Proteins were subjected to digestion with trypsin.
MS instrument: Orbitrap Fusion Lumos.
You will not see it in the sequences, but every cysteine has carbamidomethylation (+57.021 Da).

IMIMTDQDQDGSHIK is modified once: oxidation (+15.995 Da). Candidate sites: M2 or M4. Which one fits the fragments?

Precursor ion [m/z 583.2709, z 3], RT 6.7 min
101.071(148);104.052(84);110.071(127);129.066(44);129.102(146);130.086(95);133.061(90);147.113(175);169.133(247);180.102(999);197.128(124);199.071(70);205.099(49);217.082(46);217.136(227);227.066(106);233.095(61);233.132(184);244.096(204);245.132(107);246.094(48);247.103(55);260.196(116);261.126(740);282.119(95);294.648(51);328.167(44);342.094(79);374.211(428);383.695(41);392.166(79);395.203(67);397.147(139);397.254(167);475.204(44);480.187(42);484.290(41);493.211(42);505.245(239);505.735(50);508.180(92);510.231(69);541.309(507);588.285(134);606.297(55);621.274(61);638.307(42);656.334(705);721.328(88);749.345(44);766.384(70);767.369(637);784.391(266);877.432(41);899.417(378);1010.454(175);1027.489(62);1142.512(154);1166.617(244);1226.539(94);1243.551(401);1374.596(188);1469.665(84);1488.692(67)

The location is M2: IM(ox)IMTDQDQDGSHIK. M2, not M4, is consistent with b2 at 261.126, b3 at 374.211 and y12 at 1374.596.

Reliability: 99%
Explained peaks:
  101.071 imm Q
  104.052 imm M
  110.071 imm H
  129.102 y1-H2O
  130.086 y1-NH3
  147.113 y1
  197.128 b2-CH4SO
  199.071 int TD-H2O
  205.099 int MT-CO
  217.082 int TD
  217.136 int IM-CO
  233.095 int MT
  233.132 a2
  245.132 int IM
  260.196 y2
  261.126 b2
  282.119 int GSH
  374.211 b3
  383.695 y7-H2O++
  392.166 int M(ox)IM
  395.203 int GSHI
  397.147 int DGSH
  397.254 y3
  484.290 y4
  493.211 int M(ox)IMT
  505.245 b4
  505.735 y9-NH3++
  541.309 y5
  588.285 b5-H2O
  606.297 b5
  656.334 y6
  721.328 b6
  766.384 y7-H2O
  767.369 y7-NH3
  784.391 y7
  899.417 y8
  1010.454 y9-NH3
  1027.489 y9
  1142.512 y10
  1226.539 y11-NH3
  1243.551 y11
  1374.596 y12
  1469.665 y13-H2O